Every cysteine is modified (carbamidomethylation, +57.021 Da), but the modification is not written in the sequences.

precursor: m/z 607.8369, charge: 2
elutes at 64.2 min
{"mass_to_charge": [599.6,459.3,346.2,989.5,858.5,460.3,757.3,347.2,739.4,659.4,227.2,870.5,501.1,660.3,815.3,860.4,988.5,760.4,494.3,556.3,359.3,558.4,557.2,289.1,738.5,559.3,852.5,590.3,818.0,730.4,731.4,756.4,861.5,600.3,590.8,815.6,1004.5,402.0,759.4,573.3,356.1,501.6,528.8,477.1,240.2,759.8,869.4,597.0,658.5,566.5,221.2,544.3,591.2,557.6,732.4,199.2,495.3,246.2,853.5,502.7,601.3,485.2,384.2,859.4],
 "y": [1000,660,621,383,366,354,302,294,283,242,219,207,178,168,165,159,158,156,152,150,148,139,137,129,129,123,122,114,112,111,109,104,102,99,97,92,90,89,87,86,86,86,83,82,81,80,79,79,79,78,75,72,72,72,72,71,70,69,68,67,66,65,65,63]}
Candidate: ILEEATVIGNR
Probability correct: 99%
Lower-ranked matches: none in contention
PTMs: none; Elemental formula: C52H91N15O18; Mass error: -6.1 ppm; Matched intensity: 29%; Bonds covered: 8 of 10; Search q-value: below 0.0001; Source protein: FAD-binding domain-containing protein (AB1Y20_013118, A0AB34IMQ2); Location: 99-109; Species: Prymnesium parvum; Observed mass: 1213.659 Da; Stretches of unproven order: N10-R11
Marked peaks: 199.2 a2, 227.2 b2, 289.1 y2, 346.2 y3, 356.1 b3, 459.3 y4, 485.2 b4, 556.3 b5, 558.4 y5, 659.4 y6, 730.4 y7, 738.5 b7-H2O, 756.4 b7, 869.4 b8, 988.5 y9

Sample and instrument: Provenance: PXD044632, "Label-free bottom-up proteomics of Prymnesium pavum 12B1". Taxon: Prymnesium parvum. Sample details: strain: 12B1; material: lyophilized cell pellet; extract: tryptic peptides (urea/SDS lysate). The protein sample was treated with trypsin for digestion. Instrument = Orbitrap Fusion; fragmentation = CID. The fragment scans are low resolution (about ±0.5 m/z).